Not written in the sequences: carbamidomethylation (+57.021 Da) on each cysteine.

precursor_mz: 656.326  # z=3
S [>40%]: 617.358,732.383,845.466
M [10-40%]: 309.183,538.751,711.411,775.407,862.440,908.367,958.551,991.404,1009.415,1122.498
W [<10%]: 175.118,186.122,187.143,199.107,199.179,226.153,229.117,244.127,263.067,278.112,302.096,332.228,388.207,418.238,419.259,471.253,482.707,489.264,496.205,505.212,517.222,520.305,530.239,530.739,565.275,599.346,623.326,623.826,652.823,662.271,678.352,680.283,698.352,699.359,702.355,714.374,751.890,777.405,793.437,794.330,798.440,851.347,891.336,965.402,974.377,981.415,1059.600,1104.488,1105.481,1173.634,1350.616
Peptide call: KDGSEYNGGTILDPTSGKK (secure)
Mods: none
Formula: C83H135N23O32
Matched intensity: 72%
Neutral mass: 1965.956 Da
Marked peaks: 617.358 is y6; 845.466 is y8; 732.383 is y7; 1009.415 is b10; 991.404 is b10-H2O; 1122.498 is b11; 309.183 is y6²⁺; 908.367 is b9; 958.551 is y9; 471.253 is int. PTSGK; 599.346 is y6-H2O; 517.222 is b5; 419.259 is y4; 520.305 is y5; 680.283 is b6; 1105.481 is b11-NH3; 794.330 is b7; 714.374 is y7-H2O; 1173.634 is y12; 496.205 is b10-H2O²⁺; 505.212 is b10²⁺; 1104.488 is b11-H2O; 332.228 is y3; 229.117 is int. LD; 244.127 is b2; 1350.616 is b13; 891.336 is b9-NH3; 1059.600 is y10; 851.347 is b8; 981.415 is a10; 199.107 is int. PT; 662.271 is b6-H2O; 186.122 is int. GK; 278.112 is int. YN
Apparently also in the isolation window: ADDM[+15.9949]SPLM[+15.9949]TAAR (2+), giving 175.118 is y1; 302.096 is b3; 418.238 is y4; 565.275 is y5; 678.352 is y6; 775.407 is y7; 862.440 is y8

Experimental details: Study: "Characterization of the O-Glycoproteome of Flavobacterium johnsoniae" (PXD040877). The sample is from Flavobacterium johnsoniae UW101. Sample conditions: strain: UW101; material: soluble fraction; extract: SDS-PAGE gel bands, trypsin digest. Protein digestion was performed with trypsin. The spectra were recorded on Orbitrap Fusion Lumos.